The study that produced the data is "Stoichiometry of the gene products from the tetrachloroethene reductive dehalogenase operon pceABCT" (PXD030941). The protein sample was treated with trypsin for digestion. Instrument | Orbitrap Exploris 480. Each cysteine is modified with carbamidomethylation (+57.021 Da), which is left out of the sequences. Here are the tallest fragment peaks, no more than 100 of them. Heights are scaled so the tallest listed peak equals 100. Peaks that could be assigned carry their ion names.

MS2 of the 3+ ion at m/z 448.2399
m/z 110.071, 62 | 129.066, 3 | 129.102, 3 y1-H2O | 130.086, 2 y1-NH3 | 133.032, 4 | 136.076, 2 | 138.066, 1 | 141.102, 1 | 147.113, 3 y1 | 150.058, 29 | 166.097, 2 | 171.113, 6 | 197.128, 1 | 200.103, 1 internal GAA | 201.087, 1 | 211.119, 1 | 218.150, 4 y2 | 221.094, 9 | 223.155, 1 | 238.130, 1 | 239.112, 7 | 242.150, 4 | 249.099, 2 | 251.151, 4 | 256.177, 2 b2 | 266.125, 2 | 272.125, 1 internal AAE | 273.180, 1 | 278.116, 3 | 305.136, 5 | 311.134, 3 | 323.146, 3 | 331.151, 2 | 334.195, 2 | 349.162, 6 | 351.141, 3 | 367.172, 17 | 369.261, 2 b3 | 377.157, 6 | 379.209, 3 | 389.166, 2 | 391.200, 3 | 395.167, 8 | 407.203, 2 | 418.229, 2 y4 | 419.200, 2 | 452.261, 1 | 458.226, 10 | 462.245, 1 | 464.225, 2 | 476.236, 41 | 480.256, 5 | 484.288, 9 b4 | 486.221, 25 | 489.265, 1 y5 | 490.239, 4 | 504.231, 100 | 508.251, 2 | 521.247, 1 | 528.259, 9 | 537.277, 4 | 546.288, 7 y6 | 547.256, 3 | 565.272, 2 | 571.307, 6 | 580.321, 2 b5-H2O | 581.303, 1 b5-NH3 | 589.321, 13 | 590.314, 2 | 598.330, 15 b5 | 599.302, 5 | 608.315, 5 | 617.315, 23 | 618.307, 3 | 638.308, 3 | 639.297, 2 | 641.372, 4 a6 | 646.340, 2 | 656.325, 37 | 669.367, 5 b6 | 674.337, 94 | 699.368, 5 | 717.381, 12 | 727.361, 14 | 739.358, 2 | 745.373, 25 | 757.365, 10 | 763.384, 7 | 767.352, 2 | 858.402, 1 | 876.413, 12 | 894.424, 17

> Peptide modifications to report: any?
None to report.

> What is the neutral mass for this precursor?
M = (m/z − 1.00728) × 3 = 1341.698 Da.

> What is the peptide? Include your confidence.
RVIDNAQGAAEAK
Chance of being right: 99%
Next best: none in contention

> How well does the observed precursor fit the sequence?
The m/z should be 448.2406 in theory, so the error is -1.6 ppm.